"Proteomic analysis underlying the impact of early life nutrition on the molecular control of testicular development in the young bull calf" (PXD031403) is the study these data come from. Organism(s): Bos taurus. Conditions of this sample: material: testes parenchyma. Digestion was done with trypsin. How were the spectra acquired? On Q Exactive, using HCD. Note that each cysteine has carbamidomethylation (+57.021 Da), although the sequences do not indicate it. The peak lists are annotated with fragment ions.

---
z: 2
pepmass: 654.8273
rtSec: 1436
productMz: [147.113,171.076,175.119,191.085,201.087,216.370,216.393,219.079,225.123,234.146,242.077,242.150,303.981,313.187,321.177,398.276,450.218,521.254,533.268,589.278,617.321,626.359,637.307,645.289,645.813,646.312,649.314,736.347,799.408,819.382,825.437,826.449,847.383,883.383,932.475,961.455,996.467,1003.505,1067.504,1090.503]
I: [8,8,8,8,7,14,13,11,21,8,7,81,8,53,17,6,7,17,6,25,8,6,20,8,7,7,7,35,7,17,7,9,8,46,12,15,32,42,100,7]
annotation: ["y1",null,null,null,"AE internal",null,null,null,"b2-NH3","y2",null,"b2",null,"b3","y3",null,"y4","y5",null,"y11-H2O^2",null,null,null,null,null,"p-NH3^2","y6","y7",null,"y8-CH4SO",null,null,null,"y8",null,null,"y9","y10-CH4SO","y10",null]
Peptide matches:
  IQAIM(ox)SQAESSK (confidence 0.99)
Modifications: oxidation on M5
Formula: C53H93N15O21S
Theoretical neutral mass: 1307.6391 Da
Error: +0.7 ppm
Share of listed intensity explained: 72%
Bond coverage: 10 of 11
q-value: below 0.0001
Organism: Bos taurus
Residues the ladder does not order: I1-Q2